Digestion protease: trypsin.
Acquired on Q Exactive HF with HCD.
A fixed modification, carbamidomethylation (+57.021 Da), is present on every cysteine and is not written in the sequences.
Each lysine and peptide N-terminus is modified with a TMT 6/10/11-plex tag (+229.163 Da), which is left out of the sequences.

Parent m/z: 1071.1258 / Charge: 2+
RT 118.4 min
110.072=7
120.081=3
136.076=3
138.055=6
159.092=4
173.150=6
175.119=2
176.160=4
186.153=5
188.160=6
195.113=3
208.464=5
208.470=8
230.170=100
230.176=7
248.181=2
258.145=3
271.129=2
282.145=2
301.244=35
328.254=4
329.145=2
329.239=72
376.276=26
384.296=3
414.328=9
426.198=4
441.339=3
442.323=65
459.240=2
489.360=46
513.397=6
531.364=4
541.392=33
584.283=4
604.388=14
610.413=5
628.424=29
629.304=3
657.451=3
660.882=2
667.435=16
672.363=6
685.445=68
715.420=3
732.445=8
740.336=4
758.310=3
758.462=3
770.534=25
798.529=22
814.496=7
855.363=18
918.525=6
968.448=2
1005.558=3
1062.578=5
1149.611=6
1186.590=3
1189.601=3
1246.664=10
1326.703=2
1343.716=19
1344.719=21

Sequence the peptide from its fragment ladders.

The precursor at m/z 1071.1258 with charge 2+ has a neutral mass of 2140.237 Da.

y series read C-terminus first; origin at water plus a proton (19.018):
y1 376.276: +357.258 = K(+229.16)
y2 489.360: +113.084 = L/I
y3 604.388: +115.028 = D
y4 732.445: +128.057 = Q
y5 918.525: +186.080 = W
y6 1005.558: +87.033 = S
y7 1062.578: +57.020 = G
y8 1149.611: +87.033 = S
y9 1246.664: +97.053 = P
y10 1343.716: +97.052 = P
From the final y ion to the whole peptide (MH+): 797.53 = a gap, not read here

b ions read from the N-terminal end; the starting point is a proton (1.007):
b1 329.239: +328.232 = V with the terminal +229.16
b2 442.323: +113.084 = L/I
b3 541.392: +99.069 = V
b4 628.424: +87.032 = S
b5 685.445: +57.021 = G
b6 798.529: +113.084 = L/I

Matched peptide: VLVSGLPPSGSWQDLK. Calculated mass: 2140.230 Da. The masses do not tell L from I, so that choice is not read from the ladders.

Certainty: 99%
Assignments:
- 376.276: y1
- 489.360: y2
- 604.388: y3
- 732.445: y4
- 918.525: y5
- 1005.558: y6
- 1062.578: y7
- 1149.611: y8
- 1246.664: y9
- 1343.716: y10
- 672.363: y10++
- 329.239: b1
- 442.323: b2
- 541.392: b3
- 628.424: b4
- 685.445: b5
- 798.529: b6
- 715.420: y4-NH3
- 610.413: b4-H2O
- 667.435: b5-H2O
- 301.244: a1
- 414.328: a2
- 513.397: a3
- 657.451: a5
- 770.534: a6
- 195.113: int. PP
- 258.145: int. SGL
- 282.145: int. PPS
- 329.145: int. PSGS
- 426.198: int. PPSGS
- 159.092: immonium W
- 230.170: whole tag
- 1344.719: y10 isotope